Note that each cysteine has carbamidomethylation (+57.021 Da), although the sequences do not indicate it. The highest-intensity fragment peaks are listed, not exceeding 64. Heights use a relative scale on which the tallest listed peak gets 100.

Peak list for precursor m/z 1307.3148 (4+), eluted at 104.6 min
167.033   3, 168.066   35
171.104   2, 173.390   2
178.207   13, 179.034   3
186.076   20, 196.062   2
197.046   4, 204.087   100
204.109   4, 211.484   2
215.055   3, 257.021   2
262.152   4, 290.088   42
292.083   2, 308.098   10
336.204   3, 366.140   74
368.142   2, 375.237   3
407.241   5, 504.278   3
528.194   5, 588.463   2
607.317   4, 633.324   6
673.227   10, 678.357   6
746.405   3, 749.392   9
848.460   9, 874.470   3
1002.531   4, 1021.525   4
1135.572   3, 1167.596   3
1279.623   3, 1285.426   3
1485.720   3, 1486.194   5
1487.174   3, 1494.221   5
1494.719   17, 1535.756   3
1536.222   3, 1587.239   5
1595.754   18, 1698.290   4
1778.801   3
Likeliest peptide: VVHAAEAAVTAFNAQNN[+2236.7623]GSNFQLEEISR with an M+2 precursor (confidence 90%)
Modifications: an N-glycan of composition HexNAc4Hex5NeuGc2 on N17 | Molecular formula: C212H335N45O107 | Share of listed intensity explained: 82% | Precursor neutral mass: 5225.230 Da (M+2 peak) | Order not fixed by the main ion series: V1-H3, A5-E6, T10-F12, N13-N17, G18-S19, S27-R28
Marked peaks: 262.152: y(2) +SR, 375.237: y(3) +I, 504.278: y(4) +E, 633.324: y(5) +E, 746.405: y(6) +L, 874.470: y(7) +Q, 1021.525: y(8) +F, 1135.572: y(9) +N, 1279.623: y(11) +GS, 336.204: b(3) +VVH, 407.241: b(4) +A, 607.317: b(6) +AE, 678.357: b(7) +A, 749.392: b(8) +A, 848.460: b(9) +V, 1167.596: b(12) +TAF, 1002.531: b(11)-H2O, 168.066: ox HexNAc-2H2O, 186.076: ox HexNAc-H2O, 204.087: ox HexNAc, 290.088: ox NeuGc-H2O, 308.098: ox NeuGc, 366.140: ox HexHexNAc, 528.194: ox Hex2HexNAc, 1494.221: Y0^2+, 1595.754: Y1^2+, 1494.719: Y0^2+ isotope

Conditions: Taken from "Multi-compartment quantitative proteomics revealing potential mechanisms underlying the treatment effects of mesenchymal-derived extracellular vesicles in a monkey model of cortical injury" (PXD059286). Organism(s): Macaca mulatta. Aged female rhesus monkeys received a cortical injury to the hand area of primary motor cortex and were given intravenous vehicle (PBS) or mesenchymal stromal cell-derived extracellular vesicles; brain tissue, CSF and plasma proteomes were profiled over time. These runs are depleted plasma collected 14 days after injury, before the second infusion, from six monkeys. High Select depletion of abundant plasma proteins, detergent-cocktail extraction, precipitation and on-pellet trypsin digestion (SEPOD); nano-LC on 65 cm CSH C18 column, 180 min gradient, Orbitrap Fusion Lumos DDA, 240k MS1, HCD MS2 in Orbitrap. The sample: material: depleted plasma; health: cortical injury of primary motor cortex; time: 14 days after injury (before second infusion). The digest was prepared with trypsin. Spectra were acquired by HCD fragmentation; the instrument was Orbitrap Fusion Lumos.